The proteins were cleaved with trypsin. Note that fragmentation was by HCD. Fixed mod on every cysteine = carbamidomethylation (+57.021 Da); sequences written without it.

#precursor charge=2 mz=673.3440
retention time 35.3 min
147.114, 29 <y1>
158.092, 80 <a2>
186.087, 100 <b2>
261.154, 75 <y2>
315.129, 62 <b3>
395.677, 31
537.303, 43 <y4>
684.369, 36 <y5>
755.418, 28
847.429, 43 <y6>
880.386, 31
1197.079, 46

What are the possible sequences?
NAEALYFYINK
Match confidence: 99%